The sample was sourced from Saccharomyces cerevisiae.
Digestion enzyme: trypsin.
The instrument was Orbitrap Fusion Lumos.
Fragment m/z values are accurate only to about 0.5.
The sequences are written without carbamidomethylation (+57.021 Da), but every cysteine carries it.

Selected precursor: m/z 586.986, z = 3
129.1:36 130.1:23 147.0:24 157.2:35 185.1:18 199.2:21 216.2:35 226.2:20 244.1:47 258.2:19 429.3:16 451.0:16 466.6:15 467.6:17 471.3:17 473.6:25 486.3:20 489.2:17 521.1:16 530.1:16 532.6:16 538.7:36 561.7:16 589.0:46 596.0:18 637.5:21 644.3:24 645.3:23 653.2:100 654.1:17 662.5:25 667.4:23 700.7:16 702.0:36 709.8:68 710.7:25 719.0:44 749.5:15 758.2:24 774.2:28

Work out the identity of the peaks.
y1 +K	147.0
y4 +PVQ	471.3
y10(2+)	637.5
y11(2+) +E	702.0
b2 +NE	244.1
b4 +IE	486.3
b9(2+)	561.7
b13(3+)	538.7
y1-H2O	129.1
y2-NH3	258.2
y11-H3PO4(2+)	653.2
y12-H3PO4(2+)	709.8
y13-H3PO4(2+)	774.2
b2-H2O	226.2
b10-H3PO4(2+)	596.0
a2	216.2
b13-H3PO4(2+) or y12(2+)	758.2

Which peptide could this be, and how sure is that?
NEIELLRPRS[Phospho]PVQK
ID confidence: 0.99

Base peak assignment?
The m/z 653.2 peak is y11-H3PO4(2+), meaning the last 11 residues (ELLRPRSPVQK), charge 2+ after loss of phosphoric acid.

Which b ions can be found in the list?
b2, b4, b9 and b13.

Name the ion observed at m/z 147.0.
It is y1 at m/z 147.0: the last residue (K), charge 1+.

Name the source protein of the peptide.
Karyogamy protein KAR4 (KAR4, P25583), residues 320 to 333.